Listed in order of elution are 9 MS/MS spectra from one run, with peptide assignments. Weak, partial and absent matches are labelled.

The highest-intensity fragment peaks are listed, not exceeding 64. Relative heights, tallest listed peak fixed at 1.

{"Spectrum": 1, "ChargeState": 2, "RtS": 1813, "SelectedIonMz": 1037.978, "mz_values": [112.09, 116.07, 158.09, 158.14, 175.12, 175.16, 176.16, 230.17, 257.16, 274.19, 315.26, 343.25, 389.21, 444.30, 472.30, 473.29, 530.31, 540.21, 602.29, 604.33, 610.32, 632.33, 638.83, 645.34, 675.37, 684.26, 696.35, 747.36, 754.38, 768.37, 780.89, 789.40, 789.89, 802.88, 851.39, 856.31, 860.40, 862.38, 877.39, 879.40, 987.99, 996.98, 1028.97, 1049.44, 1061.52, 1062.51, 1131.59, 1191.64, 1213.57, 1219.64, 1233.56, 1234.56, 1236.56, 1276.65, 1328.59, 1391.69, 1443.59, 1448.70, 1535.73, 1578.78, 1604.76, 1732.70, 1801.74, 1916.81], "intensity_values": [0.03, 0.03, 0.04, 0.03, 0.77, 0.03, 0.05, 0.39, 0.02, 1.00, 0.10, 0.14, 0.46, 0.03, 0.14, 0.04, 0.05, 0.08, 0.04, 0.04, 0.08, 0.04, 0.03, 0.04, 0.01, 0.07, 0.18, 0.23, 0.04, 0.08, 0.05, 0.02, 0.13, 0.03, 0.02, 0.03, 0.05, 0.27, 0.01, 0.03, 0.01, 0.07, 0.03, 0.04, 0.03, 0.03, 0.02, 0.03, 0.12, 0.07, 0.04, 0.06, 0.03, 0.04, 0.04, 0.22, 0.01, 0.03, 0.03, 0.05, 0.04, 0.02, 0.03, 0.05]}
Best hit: (tmt)-IEC(cam)DDK(tmt)GDGSC(triox)DVR
Reliability: very likely
Order taken from the database: none
Annotation: 175.12 = y1, 274.19 = y2, 389.21 = y3, 540.21 = y4, 684.26 = y6, 856.31 = y8, 1213.57 = y9, 1328.59 = y10, 1732.70 = y13, 343.25 = b1, 472.30 = b2, 632.33 = b3, 747.36 = b4, 862.38 = b5, 1219.64 = b6, 1276.65 = b7, 638.83 = b7^2+, 1391.69 = b8, 696.35 = b8^2+, 1448.70 = b9, 1535.73 = b10, 768.37 = b10^2+, 158.09 = y1-17, 257.16 = y2-17, 315.26 = a1, 444.30 = a2, 604.33 = a3, 1191.64 = a6, 1028.97 = parent-18^2+, 473.29 = internal DK(tmt), 530.31 = internal DK(tmt)G, 645.34 = internal DDK(tmt)G, 112.09 = imm. R-17, 230.17 = tag ion

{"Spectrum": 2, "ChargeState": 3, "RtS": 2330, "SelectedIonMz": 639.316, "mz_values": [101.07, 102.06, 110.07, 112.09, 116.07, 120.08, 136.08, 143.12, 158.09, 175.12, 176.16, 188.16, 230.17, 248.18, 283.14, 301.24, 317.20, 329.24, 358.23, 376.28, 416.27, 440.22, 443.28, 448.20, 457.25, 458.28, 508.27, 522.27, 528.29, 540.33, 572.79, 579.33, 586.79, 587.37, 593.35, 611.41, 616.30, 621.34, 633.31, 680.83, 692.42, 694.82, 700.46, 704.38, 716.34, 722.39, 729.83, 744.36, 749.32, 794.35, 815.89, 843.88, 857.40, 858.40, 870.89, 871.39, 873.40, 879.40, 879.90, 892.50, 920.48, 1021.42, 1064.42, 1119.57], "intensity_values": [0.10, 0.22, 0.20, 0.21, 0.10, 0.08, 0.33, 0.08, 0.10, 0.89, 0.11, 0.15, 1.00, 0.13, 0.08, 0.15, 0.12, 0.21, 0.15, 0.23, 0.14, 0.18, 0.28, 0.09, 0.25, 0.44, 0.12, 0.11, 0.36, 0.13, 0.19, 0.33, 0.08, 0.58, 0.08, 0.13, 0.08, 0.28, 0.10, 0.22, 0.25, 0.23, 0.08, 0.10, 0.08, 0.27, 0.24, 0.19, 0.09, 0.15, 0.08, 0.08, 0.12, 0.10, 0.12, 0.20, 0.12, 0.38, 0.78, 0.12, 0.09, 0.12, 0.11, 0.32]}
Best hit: (tmt)-VEYTLGEESEAPGQR plus a sodium ion in place of a proton (+21.982 Da), site not determined
Reliability: very likely
Taxon: Homo sapiens
Annotation: 175.12 = y1, 457.25 = y4, 528.29 = y5, 744.36 = y7, 873.40 = y8, 729.83 = y13^2+, 794.35 = y14^2+, 329.24 = b1, 458.28 = b2, 621.34 = b3, 722.39 = b4, 892.50 = b6, 158.09 = y1-17, 440.22 = y4-17, 1064.42 = y10-17, 704.38 = b4-18, 301.24 = a1, 593.35 = a3, 633.31 = parent-18^3+, 283.14 = internal PGQ, 101.07 = imm. Q, 102.06 = imm. E, 112.09 = imm. R-17, 136.08 = imm. Y, 230.17 = tag ion

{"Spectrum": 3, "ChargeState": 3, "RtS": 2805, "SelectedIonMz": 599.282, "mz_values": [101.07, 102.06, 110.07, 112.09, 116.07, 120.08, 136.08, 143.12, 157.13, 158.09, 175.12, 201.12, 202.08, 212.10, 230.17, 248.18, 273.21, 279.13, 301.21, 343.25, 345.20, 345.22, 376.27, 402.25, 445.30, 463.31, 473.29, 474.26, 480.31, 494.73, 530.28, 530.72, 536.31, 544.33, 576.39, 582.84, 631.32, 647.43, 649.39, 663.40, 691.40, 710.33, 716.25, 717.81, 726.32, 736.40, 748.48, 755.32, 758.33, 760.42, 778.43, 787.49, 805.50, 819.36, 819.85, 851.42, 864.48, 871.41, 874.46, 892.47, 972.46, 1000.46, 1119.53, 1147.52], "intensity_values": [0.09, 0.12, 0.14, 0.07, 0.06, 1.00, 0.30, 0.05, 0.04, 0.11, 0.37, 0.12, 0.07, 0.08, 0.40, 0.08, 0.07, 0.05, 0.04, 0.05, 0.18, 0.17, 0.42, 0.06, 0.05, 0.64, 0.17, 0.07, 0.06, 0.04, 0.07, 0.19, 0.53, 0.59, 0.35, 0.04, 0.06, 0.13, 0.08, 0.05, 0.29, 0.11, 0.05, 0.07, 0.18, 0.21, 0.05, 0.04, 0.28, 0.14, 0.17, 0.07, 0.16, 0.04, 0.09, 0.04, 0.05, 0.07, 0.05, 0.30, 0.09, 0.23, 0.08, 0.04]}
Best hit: (tmt)-DQGTYEDYVEGLR with a sodium ion in place of a proton (+21.982 Da) (unlocalised)
Reliability: very likely
Taxon: Homo sapiens
Annotation: 175.12 = y1, 345.22 = y3, 474.26 = y4, 736.40 = y6, 851.42 = y7, 726.32 = y12^2+, 345.20 = b1, 530.28 = b3, 631.32 = b4, 158.09 = y1-17, 717.81 = y12-17^2+, 101.07 = imm. Q, 102.06 = imm. E, 112.09 = imm. R-17, 136.08 = imm. Y, 230.17 = tag ion

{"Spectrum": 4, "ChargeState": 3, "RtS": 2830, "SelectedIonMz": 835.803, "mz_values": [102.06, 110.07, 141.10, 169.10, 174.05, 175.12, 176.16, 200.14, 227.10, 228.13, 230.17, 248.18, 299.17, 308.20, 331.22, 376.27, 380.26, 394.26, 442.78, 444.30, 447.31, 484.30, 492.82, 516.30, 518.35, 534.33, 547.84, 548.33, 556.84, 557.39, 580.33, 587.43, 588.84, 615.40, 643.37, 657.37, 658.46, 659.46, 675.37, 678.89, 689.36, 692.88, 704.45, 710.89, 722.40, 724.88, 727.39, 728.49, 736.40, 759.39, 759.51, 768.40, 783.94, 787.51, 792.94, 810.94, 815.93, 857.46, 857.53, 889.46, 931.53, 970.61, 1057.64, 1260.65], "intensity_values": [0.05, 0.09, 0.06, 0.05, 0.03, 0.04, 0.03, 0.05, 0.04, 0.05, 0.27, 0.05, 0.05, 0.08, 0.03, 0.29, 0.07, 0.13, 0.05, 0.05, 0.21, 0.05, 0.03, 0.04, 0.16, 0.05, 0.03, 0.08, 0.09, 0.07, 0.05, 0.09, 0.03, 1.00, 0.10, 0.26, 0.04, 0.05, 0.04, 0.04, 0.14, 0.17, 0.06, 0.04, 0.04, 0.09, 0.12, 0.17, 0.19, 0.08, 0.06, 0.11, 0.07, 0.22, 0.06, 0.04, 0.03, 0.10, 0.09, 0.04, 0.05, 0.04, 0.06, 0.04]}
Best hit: (tmt)-K(tmt)AEPM(ox)QW(diox)ASLELPAAK(tmt)
Reliability: very likely
Taxon: Homo sapiens | Order taken from the database: none
Annotation: 376.27 = y1, 447.31 = y2, 518.35 = y3, 615.40 = y4, 308.20 = y4^2+, 728.49 = y5, 857.53 = y6, 970.61 = y7, 1057.64 = y8, 587.43 = b1, 658.46 = b2, 787.51 = b3, 394.26 = b3^2+, 442.78 = b4^2+, 516.30 = b5^2+, 580.33 = b6^2+, 689.36 = b7^2+, 724.88 = b8^2+, 768.40 = b9^2+, 889.46 = b11^2+, 759.39 = b9-18^2+, 815.93 = b10-18^2+, 759.51 = a3, 141.10 = internal PA-28, 169.10 = internal PA, 227.10 = internal EP, 102.06 = imm. E, 230.17 = tag ion

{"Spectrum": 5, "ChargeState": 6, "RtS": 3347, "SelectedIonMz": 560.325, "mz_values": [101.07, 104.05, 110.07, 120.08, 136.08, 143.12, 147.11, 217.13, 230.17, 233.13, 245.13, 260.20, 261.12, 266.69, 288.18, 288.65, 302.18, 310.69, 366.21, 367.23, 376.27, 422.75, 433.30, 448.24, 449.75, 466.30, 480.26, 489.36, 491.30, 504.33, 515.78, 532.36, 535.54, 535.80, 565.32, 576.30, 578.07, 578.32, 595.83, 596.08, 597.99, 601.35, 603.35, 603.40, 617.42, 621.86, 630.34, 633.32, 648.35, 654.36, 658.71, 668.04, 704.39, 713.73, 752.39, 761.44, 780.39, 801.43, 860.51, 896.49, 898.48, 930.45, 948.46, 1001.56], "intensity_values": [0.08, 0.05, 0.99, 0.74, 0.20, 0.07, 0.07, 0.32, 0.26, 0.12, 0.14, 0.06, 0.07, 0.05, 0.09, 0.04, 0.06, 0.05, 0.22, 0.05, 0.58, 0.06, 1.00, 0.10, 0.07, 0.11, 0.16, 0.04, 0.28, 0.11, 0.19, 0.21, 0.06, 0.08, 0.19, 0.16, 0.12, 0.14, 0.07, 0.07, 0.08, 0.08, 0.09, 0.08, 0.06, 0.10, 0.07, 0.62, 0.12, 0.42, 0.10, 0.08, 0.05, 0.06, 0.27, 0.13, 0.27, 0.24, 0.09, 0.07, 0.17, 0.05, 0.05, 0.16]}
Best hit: (tmt)-HVHQIDAVLLSHPDPLHLGALPYAVGK(tmt) via the M+1 peak
Reliability: near certain
Taxon: Homo sapiens | Order taken from the database: L10-D14, L18-Y23
Annotation: 376.27 = y1, 433.30 = y2, 532.36 = y3, 266.69 = y3^2+, 603.40 = y4, 367.23 = b1, 466.30 = b2, 603.35 = b3, 302.18 = b3^2+, 366.21 = b4^2+, 422.75 = b5^2+, 480.26 = b6^2+, 515.78 = b7^2+, 565.32 = b8^2+, 621.86 = b9^2+, 896.49 = b14^2+, 597.99 = b14^3+, 630.34 = b15^3+, 1001.56 = b16^2+, 668.04 = b16^3+, 713.73 = b17^3+, 233.13 = internal PY-28, 261.12 = internal PY, 101.07 = imm. Q, 110.07 = imm. H, 136.08 = imm. Y, 230.17 = tag ion

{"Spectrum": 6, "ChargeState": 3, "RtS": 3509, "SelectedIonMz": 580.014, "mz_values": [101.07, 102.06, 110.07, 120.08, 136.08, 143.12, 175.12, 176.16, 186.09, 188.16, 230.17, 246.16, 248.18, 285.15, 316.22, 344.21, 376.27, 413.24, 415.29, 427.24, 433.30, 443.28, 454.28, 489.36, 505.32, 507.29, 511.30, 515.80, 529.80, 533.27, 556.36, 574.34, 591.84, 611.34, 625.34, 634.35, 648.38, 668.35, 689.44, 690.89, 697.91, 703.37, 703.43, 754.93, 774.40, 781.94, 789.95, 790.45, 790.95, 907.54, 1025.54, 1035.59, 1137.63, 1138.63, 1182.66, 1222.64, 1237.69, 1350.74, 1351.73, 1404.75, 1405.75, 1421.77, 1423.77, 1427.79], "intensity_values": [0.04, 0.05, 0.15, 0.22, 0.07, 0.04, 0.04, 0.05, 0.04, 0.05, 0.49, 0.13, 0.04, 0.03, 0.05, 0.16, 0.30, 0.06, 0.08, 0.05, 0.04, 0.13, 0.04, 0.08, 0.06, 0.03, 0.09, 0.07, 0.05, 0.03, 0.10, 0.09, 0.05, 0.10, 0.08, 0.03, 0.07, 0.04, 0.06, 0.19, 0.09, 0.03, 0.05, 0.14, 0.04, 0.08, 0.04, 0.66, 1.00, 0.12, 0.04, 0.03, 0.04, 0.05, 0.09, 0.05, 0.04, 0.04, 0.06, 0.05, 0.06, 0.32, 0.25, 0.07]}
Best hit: (tmt)-NVIFQPVAELK(tmt) and a sodium ion in place of a proton (+21.982 Da), position not fixed by the fragments
Reliability: very likely
Taxon: Homo sapiens
Annotation: 376.27 = y1, 489.36 = y2, 907.54 = y6, 454.28 = y6^2+, 1035.59 = y7, 1182.66 = y8, 591.84 = y8^2+, 648.38 = y9^2+, 697.91 = y10^2+, 344.21 = b1, 443.28 = b2, 556.36 = b3, 703.43 = b4, 316.22 = a1, 415.29 = a2, 574.34 = parent-17^3+, 101.07 = imm. Q, 120.08 = imm. F, 230.17 = tag ion

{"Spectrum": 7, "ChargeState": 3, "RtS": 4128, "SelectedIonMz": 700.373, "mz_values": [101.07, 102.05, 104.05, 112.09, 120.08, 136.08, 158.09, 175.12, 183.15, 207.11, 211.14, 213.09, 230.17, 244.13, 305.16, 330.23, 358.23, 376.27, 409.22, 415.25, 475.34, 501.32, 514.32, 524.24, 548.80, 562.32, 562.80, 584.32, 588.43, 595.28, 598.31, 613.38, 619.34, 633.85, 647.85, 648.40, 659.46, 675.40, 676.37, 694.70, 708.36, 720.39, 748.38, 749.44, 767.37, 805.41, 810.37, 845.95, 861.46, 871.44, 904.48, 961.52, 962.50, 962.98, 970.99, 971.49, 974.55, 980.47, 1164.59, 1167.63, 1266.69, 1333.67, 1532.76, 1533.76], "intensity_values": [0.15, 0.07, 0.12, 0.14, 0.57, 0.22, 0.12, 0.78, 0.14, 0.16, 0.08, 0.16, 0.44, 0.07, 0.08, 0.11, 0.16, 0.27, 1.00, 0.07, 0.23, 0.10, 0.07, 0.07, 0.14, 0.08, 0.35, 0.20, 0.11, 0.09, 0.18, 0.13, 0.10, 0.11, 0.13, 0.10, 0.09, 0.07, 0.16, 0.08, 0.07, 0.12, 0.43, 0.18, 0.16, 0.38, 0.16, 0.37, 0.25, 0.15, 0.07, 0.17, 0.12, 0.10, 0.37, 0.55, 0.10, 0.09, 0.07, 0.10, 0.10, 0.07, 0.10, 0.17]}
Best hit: none found

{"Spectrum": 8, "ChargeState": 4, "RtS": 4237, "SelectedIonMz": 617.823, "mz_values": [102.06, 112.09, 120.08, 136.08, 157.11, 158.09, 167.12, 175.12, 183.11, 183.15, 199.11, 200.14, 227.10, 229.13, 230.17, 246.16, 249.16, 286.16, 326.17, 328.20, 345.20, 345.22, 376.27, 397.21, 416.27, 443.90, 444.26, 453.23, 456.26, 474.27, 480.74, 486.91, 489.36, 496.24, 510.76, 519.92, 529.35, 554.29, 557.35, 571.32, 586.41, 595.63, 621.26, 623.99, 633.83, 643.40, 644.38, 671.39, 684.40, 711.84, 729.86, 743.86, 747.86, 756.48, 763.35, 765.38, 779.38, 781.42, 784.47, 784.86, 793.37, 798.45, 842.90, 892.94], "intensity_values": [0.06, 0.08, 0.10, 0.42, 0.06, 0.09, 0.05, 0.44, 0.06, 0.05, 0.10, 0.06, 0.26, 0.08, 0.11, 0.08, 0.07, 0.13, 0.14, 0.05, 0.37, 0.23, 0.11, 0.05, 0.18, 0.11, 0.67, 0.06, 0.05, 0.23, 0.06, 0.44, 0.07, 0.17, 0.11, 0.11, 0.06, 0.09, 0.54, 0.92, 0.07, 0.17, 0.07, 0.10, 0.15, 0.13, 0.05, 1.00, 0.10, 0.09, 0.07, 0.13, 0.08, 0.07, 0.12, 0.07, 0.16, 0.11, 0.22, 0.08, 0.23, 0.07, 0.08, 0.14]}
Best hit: (tmt)-DVLNLVYLC(cam)EALNLPEVAR and a calcium ion in place of two protons (+37.947 Da), position not fixed by the fragments
Reliability: very likely
Taxon: Homo sapiens
Annotation: 175.12 = y1, 246.16 = y2, 345.22 = y3, 474.27 = y4, 571.32 = y5, 286.16 = y5^2+, 684.40 = y6, 798.45 = y7, 711.84 = y12^2+, 793.37 = y13^2+, 842.90 = y14^2+, 345.20 = b1, 444.26 = b2, 557.35 = b3, 671.39 = b4, 784.47 = b5, 157.11 = y1-18, 158.09 = y1-17, 229.13 = y2-17, 328.20 = y3-17, 456.26 = y4-18, 554.29 = y5-17, 781.42 = y7-17, 784.86 = y13-17^2+, 416.27 = a2, 529.35 = a3, 643.40 = a4, 756.48 = a5, 199.11 = internal PE-28, 227.10 = internal PE, 326.17 = internal PEV, 397.21 = internal PEVA, 102.06 = imm. E, 112.09 = imm. R-17, 136.08 = imm. Y, 230.17 = tag ion

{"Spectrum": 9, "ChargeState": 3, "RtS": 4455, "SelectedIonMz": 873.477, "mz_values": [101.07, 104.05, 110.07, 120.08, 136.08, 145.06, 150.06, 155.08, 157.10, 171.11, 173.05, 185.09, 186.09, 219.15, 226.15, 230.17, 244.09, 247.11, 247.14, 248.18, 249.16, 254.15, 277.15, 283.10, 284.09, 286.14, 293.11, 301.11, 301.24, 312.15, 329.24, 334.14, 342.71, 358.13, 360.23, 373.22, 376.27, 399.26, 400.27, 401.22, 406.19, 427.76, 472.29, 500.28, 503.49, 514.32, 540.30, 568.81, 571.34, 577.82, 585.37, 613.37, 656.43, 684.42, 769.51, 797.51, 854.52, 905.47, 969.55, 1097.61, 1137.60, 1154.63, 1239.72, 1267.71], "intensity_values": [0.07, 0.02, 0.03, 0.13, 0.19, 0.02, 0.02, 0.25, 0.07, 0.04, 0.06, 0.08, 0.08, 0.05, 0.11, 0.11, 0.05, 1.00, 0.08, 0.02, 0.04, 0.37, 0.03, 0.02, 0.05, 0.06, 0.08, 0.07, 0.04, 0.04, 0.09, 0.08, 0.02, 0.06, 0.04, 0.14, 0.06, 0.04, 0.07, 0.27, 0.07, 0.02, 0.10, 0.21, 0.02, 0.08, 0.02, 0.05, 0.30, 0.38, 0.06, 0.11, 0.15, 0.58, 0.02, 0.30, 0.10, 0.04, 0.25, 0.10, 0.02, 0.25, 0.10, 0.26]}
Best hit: (tmt)-VANGLLGDQGLPGVFVLYELSPM
Reliability: near certain
Taxon: Homo sapiens | Order taken from the database: P12-L20
Annotation: 150.06 = y1, 247.11 = y2, 334.14 = y3, 329.24 = b1, 400.27 = b2, 514.32 = b3, 571.34 = b4, 684.42 = b5, 797.51 = b6, 854.52 = b7, 969.55 = b8, 1097.61 = b9, 1154.63 = b10, 1267.71 = b11, 1137.60 = b10-17, 301.24 = a1, 656.43 = a5, 769.51 = a6, 1239.72 = a11, 145.06 = internal GD-28, 155.08 = internal PG, 157.10 = internal GV, 171.11 = internal GL, 173.05 = internal GD, 185.09 = internal SP, 186.09 = internal AN, 219.15 = internal VF-28, 244.09 = internal DQ, 247.14 = internal VF, 249.16 = internal LY-28, 254.15 = internal PGV, 277.15 = internal LY, 286.14 = internal LGD, 293.11 = internal YE, 301.11 = internal GDQ, 358.13 = internal GDQG, 360.23 = internal FVL, 401.22 = internal PGVF, 406.19 = internal LYE, 500.28 = internal PGVFV, 613.37 = internal PGVFVL, 101.07 = imm. Q, 104.05 = imm. M, 120.08 = imm. F, 136.08 = imm. Y, 230.17 = tag ion

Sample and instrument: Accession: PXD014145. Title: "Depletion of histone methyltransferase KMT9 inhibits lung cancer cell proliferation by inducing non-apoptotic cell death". Sample from Homo sapiens. Experimental condition: strain: A549; material: cells; time: 3 days after transfection; medium: DMEM with 10% fetal calf serum; mixed conditions: siControl and siKMT9alpha knock-down, 4 replicates each. Peptides were produced with trypsin as the protease. Instrument used: Q Exactive. Fragmentation used: HCD.